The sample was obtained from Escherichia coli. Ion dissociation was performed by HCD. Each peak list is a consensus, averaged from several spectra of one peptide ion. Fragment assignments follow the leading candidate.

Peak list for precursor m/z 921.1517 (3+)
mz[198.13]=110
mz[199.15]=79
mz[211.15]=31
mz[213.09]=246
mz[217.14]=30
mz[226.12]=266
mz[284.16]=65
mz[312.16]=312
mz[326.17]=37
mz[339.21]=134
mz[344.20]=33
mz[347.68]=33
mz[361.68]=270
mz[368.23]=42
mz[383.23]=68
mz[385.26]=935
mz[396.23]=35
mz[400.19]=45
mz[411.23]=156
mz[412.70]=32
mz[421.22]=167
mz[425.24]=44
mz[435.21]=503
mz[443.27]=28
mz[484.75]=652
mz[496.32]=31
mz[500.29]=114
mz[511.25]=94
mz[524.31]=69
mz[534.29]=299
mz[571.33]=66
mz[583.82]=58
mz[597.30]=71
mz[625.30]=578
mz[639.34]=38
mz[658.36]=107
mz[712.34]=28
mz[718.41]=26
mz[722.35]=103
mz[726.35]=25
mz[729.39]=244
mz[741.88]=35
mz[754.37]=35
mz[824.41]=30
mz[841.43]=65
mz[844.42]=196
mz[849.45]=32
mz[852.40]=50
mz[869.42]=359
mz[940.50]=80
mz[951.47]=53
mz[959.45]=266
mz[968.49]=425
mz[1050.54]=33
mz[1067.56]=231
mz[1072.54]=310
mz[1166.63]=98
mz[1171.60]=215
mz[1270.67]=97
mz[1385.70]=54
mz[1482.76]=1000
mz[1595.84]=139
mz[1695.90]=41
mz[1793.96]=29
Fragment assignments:
- a2, 198.13
- internal VV, 199.15
- internal LP, 211.15
- internal PD, 213.09
- b2, 226.12
- internal PDV, 312.16
- internal LPD, 326.17
- b3, 339.21
- internal PFV, 344.20
- y3-NH3, 368.23
- y3, 385.26
- b4, 396.23
- internal IGDN, 400.19
- internal PDVV, 411.23
- internal VLPD, 425.24
- internal PFVV, 443.27
- y4, 500.29
- b5, 511.25
- internal PDVVI, 524.31
- y5, 571.33
- a6, 597.30
- b6, 625.30
- internal PDVVID, 639.34
- y6, 658.36
- b7, 722.35
- y7, 729.39
- y14 2+, 741.88
- a8, 841.43
- y8, 844.42
- b8-NH3, 852.40
- b8, 869.42
- a9, 940.50
- b9-NH3, 951.47
- y9, 959.45
- b9, 968.49
- b10-NH3, 1050.54
- b10, 1067.56
- y10, 1072.54
- b11, 1166.63
- y11, 1171.60
- y12, 1270.67
- y13, 1385.70
- y14, 1482.76
- y15, 1595.84
- y17, 1793.96
ID: (+57.02)-PAIGDNPFVVVLPDVVIDDASADPLR (confidence 0.99)
Formula: C124H197N31O40; Calculated monoisotopic mass: 2760.4334 Da; Bond coverage: 22 of 25; From protein: UTP--glucose-1-phosphate uridylyltransferase (galF, P0AAB6); Protein positions: 119-144; Taxon: Escherichia coli